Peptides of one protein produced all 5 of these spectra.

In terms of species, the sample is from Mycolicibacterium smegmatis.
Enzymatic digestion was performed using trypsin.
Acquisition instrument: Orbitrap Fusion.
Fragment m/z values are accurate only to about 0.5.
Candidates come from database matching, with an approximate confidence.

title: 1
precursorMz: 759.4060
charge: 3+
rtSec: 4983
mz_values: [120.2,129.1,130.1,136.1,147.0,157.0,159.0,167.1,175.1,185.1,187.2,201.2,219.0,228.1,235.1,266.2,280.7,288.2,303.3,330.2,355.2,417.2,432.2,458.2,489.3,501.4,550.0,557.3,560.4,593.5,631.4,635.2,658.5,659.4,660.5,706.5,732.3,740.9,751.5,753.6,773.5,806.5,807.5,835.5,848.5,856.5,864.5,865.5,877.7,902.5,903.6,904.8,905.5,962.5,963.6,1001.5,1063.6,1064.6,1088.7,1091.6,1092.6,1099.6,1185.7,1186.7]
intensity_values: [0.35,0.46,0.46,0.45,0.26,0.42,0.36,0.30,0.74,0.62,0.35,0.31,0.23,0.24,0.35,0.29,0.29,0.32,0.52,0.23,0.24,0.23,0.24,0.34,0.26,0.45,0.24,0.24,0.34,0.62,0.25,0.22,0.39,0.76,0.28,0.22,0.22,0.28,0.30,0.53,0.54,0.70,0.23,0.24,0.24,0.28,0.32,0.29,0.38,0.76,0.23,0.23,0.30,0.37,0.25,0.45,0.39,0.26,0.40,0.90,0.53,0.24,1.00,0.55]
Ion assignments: 175.1: y1; 288.2: y2; 201.2: y3^2; 458.2: y4; 557.3: y5; 658.5: y6; 773.5: y7; 902.5: y8; 1001.5: y9; 501.4: y9^2; 1088.7: y10; 1185.7: y11; 593.5: y11^2; 432.2: b3; 560.4: b4; 280.7: b4^2; 659.4: b5; 806.5: b6; 905.5: b7; 962.5: b8; 1091.6: b9; 631.4: a5; 330.2: b5^2 or y6^2; 753.6: precursor-H2O^3; 120.2: immonium F; 660.5: b5 13C; 807.5: b6 13C; 903.6: y8 13C; 963.6: b8 13C; 1092.6: b9 13C; 1186.7: y11 13C
Rank 1: RFQQVFVGEPSVEDTVGILR - 99%

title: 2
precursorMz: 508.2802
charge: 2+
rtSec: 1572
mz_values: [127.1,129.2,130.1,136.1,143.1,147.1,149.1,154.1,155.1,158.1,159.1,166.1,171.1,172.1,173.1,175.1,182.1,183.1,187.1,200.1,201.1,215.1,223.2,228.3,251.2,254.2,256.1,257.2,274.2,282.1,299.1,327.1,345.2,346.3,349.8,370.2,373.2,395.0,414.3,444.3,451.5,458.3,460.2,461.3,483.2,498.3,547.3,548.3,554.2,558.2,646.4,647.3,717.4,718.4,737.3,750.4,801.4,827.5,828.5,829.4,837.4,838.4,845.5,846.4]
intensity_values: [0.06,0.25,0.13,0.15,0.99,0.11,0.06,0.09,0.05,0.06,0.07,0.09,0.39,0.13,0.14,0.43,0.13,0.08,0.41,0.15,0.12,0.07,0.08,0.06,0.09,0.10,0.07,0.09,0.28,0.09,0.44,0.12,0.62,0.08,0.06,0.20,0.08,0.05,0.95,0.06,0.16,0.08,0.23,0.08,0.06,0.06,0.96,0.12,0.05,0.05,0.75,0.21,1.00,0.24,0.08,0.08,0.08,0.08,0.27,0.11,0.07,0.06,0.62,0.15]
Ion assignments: 175.1: y1; 274.2: y2; 345.2: y3; 460.2: y4; 547.3: y5; 646.4: y6; 717.4: y7; 845.5: y8; 171.1: b2; 299.1: b3; 370.2: b4; 158.1: y1-NH3; 256.1: y2-H2O; 257.2: y2-NH3; 327.1: y3-H2O; 282.1: b3-NH3; 143.1: a2; 461.3: y4 13C; 548.3: y5 13C; 647.3: y6 13C; 718.4: y7 13C; 846.4: y8 13C
Rank 1: AVQAVSDAVR - 99%

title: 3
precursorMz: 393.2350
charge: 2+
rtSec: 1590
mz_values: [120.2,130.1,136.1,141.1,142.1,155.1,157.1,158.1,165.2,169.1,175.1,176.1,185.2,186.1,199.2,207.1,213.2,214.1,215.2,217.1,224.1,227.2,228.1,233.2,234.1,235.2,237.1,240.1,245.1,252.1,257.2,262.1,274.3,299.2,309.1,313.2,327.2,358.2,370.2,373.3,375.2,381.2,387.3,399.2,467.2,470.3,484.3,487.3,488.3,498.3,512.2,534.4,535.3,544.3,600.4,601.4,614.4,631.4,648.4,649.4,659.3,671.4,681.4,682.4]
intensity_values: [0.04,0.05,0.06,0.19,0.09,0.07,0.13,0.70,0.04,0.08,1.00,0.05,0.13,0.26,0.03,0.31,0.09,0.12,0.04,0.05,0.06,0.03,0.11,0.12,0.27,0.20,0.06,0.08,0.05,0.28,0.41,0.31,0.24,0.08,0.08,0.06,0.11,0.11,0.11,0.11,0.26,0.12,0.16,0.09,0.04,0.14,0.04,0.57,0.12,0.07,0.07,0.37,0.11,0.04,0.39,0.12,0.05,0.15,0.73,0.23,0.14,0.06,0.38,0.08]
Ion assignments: 175.1: y1; 274.3: y2; 373.3: y3; 487.3: y4; 600.4: y5; 671.4: y6; 186.1: b2; 299.2: b3; 512.2: b5; 157.1: y1-H2O; 257.2: y2-NH3; 470.3: y4-NH3; 169.1: b2-NH3; 158.1: a2; 484.3: a5; 488.3: y4 13C; 601.4: y5 13C
Rank 1: NAINVVR - 99%

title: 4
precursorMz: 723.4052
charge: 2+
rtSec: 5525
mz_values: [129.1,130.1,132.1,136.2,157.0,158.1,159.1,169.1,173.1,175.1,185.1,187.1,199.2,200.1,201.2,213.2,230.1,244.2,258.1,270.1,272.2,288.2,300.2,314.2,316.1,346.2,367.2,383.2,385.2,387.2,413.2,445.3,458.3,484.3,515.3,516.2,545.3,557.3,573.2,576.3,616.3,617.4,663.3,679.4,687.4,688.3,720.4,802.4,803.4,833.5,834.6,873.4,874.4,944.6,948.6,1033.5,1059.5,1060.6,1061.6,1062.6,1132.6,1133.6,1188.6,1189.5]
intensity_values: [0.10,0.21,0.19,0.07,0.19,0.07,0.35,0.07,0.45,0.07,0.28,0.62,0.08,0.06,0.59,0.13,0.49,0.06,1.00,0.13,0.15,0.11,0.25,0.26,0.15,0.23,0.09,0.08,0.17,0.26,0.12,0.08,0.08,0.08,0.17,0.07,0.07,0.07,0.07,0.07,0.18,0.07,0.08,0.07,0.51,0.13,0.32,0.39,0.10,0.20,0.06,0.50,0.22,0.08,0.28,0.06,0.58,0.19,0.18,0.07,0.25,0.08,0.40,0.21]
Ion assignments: 346.2: y4; 445.3: y5; 576.3: y6; 663.3: y7; 720.4: y8; 833.5: y9; 948.6: y10; 1061.6: y11; 1132.6: y12; 201.2: b2; 314.2: b3; 385.2: b4; 129.1: y1-H2O; 130.1: y1-NH3; 258.1: y3-NH3; 367.2: b4-H2O; 173.1: a2; 834.6: y9 13C; 1062.6: y11 13C; 1133.6: y12 13C
Rank 1: TVIALDLGSMVAGAK - 99%

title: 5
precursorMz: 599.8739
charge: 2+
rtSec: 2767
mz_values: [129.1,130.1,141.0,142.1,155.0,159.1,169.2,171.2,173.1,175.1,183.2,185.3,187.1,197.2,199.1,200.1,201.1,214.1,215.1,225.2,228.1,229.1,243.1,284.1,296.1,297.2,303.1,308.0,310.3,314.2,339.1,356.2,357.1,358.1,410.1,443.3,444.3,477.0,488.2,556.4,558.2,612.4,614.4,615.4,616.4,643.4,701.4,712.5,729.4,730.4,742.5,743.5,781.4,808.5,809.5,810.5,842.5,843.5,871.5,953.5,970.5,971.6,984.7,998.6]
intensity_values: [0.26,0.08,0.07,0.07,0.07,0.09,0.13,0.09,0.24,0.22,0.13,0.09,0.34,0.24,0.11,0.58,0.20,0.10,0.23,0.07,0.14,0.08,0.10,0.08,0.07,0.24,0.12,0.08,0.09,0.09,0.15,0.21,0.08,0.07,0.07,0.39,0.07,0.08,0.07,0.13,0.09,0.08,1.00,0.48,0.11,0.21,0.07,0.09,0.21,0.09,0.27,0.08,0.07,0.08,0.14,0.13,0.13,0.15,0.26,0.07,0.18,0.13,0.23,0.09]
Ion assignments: 443.3: y4; 643.4: y6; 742.5: y7; 871.5: y8; 984.7: y9; 215.1: b2; 129.1: y1-H2O; 197.2: b2-H2O; 310.3: b3-H2O; 187.1: a2; 556.4: y5 or b5; 444.3: y4 13C; 743.5: y7 13C
Rank 1: LTLEVSLPAKK - 99%

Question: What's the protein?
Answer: Chaperone protein ClpB (clpB, I7G296).

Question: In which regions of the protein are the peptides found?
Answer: TVIALDLGSMVAGAK (236-250), RFQQVFVGEPSVEDTVGILR (333-352), NAINVVR (468-474), AVQAVSDAVR (578-587), LTLEVSLPAKK (781-791).

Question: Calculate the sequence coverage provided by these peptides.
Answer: Residue count: 63 covered of 848 total (7%).